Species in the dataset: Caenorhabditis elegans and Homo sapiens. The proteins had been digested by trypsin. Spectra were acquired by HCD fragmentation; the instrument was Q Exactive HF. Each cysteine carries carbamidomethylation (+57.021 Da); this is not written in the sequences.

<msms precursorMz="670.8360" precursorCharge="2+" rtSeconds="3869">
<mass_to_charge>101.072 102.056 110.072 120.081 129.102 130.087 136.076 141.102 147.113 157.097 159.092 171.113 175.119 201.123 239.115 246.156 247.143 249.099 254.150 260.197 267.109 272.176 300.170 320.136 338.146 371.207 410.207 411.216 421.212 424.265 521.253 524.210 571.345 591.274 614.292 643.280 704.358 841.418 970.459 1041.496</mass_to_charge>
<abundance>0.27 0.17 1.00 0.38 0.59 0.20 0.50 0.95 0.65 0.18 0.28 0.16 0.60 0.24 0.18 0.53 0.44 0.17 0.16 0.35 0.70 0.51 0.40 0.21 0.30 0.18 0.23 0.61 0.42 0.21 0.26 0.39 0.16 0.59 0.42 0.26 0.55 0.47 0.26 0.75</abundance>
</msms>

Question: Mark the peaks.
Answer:
175.119 → y1
246.156 → y2
591.274 → y5
704.358 → y6
841.418 → y7
421.212 → y7++
970.459 → y8
1041.496 → y9
521.253 → y9++
614.292 → y10++
300.170 → b2
371.207 → b3
410.207 → b7-H2O++
272.176 → a2
201.123 → int(LS)
239.115 → int(EH-CO)
249.099 → int(EH-H2O)
267.109 → int(EH)
320.136 → int(AEH-H2O)
338.146 → int(AEH)
102.056 → imm(E)
110.072 → imm(H)
159.092 → imm(W)

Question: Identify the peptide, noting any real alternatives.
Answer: IWAEHLSEEAR
Conf.: 0.99

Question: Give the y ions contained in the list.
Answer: y1, y2, y5, y6, y7, y8, y9 and y10.

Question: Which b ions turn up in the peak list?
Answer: b2 and b3.

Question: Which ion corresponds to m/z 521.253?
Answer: The signal at m/z 521.253 corresponds to y9++, namely the last 9 residues (AEHLSEEAR), charge 2+.

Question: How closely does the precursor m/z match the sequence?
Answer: Error +4.0 ppm vs. calculated m/z 670.8333.